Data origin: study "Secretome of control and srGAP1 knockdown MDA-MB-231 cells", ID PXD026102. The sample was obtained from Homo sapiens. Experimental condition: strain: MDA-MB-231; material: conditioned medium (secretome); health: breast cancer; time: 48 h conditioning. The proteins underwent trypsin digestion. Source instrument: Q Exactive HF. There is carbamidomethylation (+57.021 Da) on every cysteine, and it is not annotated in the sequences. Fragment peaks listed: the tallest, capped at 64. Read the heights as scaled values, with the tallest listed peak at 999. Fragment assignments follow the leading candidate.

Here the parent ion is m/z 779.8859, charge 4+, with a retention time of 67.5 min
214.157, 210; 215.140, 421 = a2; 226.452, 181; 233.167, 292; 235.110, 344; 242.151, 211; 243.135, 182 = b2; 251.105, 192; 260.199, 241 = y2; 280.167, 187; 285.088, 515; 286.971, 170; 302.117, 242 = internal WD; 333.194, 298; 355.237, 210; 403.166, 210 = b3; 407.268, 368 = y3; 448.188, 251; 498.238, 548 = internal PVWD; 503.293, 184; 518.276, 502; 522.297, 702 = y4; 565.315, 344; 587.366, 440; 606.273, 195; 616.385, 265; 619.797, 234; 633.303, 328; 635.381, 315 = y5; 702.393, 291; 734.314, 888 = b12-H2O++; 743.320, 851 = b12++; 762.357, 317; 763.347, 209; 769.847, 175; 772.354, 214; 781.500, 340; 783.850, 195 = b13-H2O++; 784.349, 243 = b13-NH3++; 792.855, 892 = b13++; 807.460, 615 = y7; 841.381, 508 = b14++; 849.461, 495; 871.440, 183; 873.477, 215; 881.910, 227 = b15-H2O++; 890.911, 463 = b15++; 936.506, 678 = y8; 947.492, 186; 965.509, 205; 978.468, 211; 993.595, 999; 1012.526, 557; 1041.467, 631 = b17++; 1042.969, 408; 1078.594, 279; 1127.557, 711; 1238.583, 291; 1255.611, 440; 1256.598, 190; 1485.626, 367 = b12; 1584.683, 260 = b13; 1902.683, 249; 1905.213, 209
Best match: ELCSACHNERLDVPVWDVEATLN[Deamidated]FLK
P(correct): 99%
Also possible: n/a
Formula: C136H210N36O44S2; Theoretical neutral mass: 3115.4743 Da; Share of listed intensity explained: 44%; Backbone bonds with an ion: 13 of 25; Protein's organism: Homo sapiens; Observed mass: 3115.514 Da